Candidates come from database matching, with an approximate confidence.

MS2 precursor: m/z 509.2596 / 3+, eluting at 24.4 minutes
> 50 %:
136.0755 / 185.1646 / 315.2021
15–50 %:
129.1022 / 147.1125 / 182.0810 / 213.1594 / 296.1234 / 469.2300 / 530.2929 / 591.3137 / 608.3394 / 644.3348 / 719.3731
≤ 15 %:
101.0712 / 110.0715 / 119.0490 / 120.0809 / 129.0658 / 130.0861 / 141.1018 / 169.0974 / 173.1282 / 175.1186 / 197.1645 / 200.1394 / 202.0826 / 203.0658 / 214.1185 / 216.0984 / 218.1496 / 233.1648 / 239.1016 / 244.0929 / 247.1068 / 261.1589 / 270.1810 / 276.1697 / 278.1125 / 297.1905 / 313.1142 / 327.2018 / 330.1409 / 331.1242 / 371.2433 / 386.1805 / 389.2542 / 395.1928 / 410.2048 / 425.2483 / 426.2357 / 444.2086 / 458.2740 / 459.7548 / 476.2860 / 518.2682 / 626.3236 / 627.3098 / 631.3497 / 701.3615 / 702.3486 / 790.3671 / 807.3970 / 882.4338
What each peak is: 147.11 -> y1, 218.15 -> y2, 315.20 -> y3, 530.29 -> y5, 644.33 -> y6, 807.40 -> y7, 276.17 -> b2, 389.25 -> b3, 476.29 -> b4, 591.31 -> b5, 719.37 -> b6, 882.43 -> b7, 129.10 -> y1-H2O, 130.09 -> y1-NH3, 200.14 -> y2-H2O, 297.19 -> y3-H2O, 425.25 -> y4-H2O, 426.24 -> y4-NH3, 626.32 -> y6-H2O, 627.31 -> y6-NH3, 790.37 -> y7-NH3, 395.19 -> y7-H2O++, 371.24 -> b3-H2O, 458.27 -> b4-H2O, 701.36 -> b6-H2O, 702.35 -> b6-NH3, 141.10 -> internal PA-CO, 169.10 -> internal PA, 202.08 -> internal NS, 203.07 -> internal SD, 216.10 -> internal SQ, 233.16 -> internal FL-CO, 244.09 -> internal DQ, 261.16 -> internal FL, 278.11 -> internal YN, 313.11 -> internal SDQ-H2O, 330.14 -> internal NSQ, 331.12 -> internal SDQ, 444.21 -> internal LSDQ, 101.07 -> immonium Q, 120.08 -> immonium F, 136.08 -> immonium Y
Candidates:
- KFLSDQYNSQPAK: almost certain, 99%
Bond coverage: 10 of 12
Protein's organism: Homo sapiens
Order not shown by the fragments: K1-F2, S9-Q10

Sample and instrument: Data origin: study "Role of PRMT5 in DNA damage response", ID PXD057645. The sample material stems from Homo sapiens. The proteins were cleaved with trypsin. Acquisition: HCD on Orbitrap Exploris 240.